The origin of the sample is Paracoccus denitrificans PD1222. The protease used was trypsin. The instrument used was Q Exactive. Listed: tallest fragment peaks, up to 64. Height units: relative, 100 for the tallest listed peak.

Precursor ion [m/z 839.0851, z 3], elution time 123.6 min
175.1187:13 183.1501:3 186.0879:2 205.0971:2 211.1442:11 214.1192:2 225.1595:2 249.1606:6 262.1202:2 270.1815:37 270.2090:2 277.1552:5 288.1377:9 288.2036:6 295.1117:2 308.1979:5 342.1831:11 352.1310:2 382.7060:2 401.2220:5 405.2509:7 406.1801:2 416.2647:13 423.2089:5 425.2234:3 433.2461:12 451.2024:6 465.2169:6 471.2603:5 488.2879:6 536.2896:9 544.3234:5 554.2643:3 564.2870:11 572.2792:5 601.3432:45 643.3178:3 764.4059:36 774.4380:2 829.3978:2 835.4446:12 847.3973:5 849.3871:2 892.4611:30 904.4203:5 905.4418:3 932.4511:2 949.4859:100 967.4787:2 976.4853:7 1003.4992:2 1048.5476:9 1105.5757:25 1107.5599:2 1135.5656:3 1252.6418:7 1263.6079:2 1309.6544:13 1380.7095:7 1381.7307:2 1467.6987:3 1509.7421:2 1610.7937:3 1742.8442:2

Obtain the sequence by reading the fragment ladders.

The precursor has m/z 839.0851 and charge 3+, which gives a neutral mass of 2514.233 Da.

y fragments, read from the C-terminus, starting with one water and one proton (19.018):
y1 175.1187: +156.1009 = R
y2 288.2036: +113.0849 = L/I
y ion 416.2647: +128.0611 = possibly Q, or A + G (order not shown)
y ion 544.3234: +128.0587 = Q
y ion 601.3432: +57.0198 = G
y ion 764.4059: +163.0627 = Y
y ion 835.4446: +71.0387 = A
y ion 892.4611: +57.0165 = G
y ion 949.4859: +57.0248 = G
y ion 1048.5476: +99.0617 = V
y ion 1105.5757: +57.0281 = G
y ion 1252.6418: +147.0661 = F
y ion 1309.6544: +57.0126 = G
y ion 1380.7095: +71.0551 = A
y ion 1509.7421: +129.0326 = E
y ion 1610.7937: +101.0516 = T
Between the last y ion and the whole peptide (MH+): 904.45 = an unresolved gap

Stepping through the b ions from the N-terminus, beginning from a proton (1.007):
b ion 270.1815: +269.1742 = possibly L/I + R (order not shown)
b ion 433.2461: +163.0646 = Y
b ion 564.2870: +131.0409 = M
b ion 1135.5656: +571.2786 = an unresolved gap
b ion 1263.6079: +128.0423 = possibly Q, or A + G (order not shown)
b ion 1467.6987: +204.0908 = possibly F + G (order not shown)

Across the two ladders, b 564.2870 to the complement of y 1610.7937: 341.17 = an unresolved gap

Sequence with mass gaps: [269.1742]YM[341.17]TEAGFGVGGAYGQ[128.0611]LR. L is written for L/I.

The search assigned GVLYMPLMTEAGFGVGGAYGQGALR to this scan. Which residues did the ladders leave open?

Gap 269.1742 -> GVL (269.174)
Gap 341.17 -> PLM (341.177)
Gap 128.0611 -> GA (128.059)
Whole peptide: calculated 2514.240 Da, measured 2514.233.

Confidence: high
Interpreted peaks: 175.1187 -> y1; 183.1501 -> internal PL-28; 186.0879 -> internal GQ; 205.0971 -> internal GF; 211.1442 -> internal PL; 214.1192 -> internal GVG; 249.1606 -> internal LY-28; 262.1202 -> internal GFG; 270.1815 -> b3; 277.1552 -> internal LY; 288.2036 -> y2; 295.1117 -> internal YM; 342.1831 -> internal MPL; 382.7060 -> y7^2+; 405.2509 -> a4; 416.2647 -> y4; 433.2461 -> b4; 536.2896 -> a5; 544.3234 -> y5; 564.2870 -> b5; 572.2792 -> internal PLMTE; 601.3432 -> y6; 643.3178 -> b6-18; 764.4059 -> y7; 835.4446 -> y8; 892.4611 -> y9; 932.4511 -> y10-17; 949.4859 -> y10; 967.4787 -> y20-18^2+; 976.4853 -> y20^2+; 1048.5476 -> y11; 1105.5757 -> y12; 1107.5599 -> a10; 1135.5656 -> b10; 1252.6418 -> y13; 1263.6079 -> b12; 1309.6544 -> y14; 1380.7095 -> y15; 1467.6987 -> b14; 1509.7421 -> y16; 1610.7937 -> y17